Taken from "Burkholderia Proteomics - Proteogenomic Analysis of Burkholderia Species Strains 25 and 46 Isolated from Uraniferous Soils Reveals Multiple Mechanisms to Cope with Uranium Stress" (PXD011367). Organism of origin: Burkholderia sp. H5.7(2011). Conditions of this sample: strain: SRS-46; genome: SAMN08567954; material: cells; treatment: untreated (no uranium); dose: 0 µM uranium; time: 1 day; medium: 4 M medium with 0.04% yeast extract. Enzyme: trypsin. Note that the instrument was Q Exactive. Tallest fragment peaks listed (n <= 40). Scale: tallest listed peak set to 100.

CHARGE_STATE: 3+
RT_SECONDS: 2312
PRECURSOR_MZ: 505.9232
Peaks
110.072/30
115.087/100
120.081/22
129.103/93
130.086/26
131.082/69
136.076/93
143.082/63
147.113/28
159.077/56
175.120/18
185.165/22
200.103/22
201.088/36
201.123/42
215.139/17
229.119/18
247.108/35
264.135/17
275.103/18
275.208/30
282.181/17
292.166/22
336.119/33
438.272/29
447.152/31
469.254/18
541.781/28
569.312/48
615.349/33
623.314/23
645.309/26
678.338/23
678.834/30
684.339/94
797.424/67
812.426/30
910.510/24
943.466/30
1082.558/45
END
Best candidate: AAQYGDLLDMYKK [0.99]
Mods: none
Theoretical neutral mass: 1514.7439 Da
Error: +2.5 ppm
Cleavages seen: 10 of 12
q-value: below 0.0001
Measured neutral mass: 1514.748 Da
What each peak is: 115.087 a2, 129.103 y1-H2O, 130.086 y1-NH3, 136.076 immonium Y, 143.082 b2, 147.113 y1, 200.103 AQ internal, 201.123 DL-CO internal, 229.119 DL internal, 275.208 y2, 292.166 YK internal, 336.119 YGD internal, 438.272 y3, 541.781 y9++, 569.312 y4, 623.314 y10++, 678.338 y11-H2O++, 678.834 y11-NH3++, 684.339 y5, 797.424 y6, 910.510 y7, 1082.558 y9